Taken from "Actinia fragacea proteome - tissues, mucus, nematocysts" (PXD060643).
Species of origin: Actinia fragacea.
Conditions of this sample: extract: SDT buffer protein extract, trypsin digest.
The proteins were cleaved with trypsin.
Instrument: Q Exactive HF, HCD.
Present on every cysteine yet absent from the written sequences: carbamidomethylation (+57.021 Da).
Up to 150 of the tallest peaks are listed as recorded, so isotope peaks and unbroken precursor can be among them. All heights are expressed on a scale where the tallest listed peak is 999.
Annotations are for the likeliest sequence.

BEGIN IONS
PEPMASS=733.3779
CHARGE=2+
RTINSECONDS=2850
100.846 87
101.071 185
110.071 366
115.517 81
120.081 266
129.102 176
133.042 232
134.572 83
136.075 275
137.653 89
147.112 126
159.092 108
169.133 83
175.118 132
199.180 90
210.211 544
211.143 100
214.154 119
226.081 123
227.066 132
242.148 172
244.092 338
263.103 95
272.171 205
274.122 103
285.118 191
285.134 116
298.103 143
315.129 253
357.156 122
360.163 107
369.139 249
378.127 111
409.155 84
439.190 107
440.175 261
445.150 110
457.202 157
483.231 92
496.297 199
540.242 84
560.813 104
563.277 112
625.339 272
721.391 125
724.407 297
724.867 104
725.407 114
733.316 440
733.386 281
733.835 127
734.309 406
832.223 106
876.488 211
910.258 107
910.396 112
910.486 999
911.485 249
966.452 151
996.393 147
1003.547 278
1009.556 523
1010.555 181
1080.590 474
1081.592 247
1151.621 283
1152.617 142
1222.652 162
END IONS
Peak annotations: a1 = 101.071, imm(H) = 110.071, imm(W) = 159.092, y1 = 175.118, b2-H2O = 226.081, b2-NH3 = 227.066, int. AAV = 242.148, b2 = 244.092, b3-NH3 = 298.103, b3 = 315.129, b4-NH3 = 369.139, b5-H2O = 439.190, b5-NH3 = 440.175, b5 = 457.202, y4 = 496.297, y5 = 625.339, y6 = 724.407, p-NH3(2+) = 724.867, y6 iso1 = 725.407, y7 = 910.486, y7 iso1 = 911.485, y8 = 1009.556, y8 iso1 = 1010.555, y9 = 1080.590, y9 iso1 = 1081.592, y10 = 1151.621, y10 iso1 = 1152.617
Best match: QDAAAVWVEHIAR
Confidence: very strong
Mods: none
Intensity explained: 51%
Residues the ladder does not order: Q1-D2, H10-A12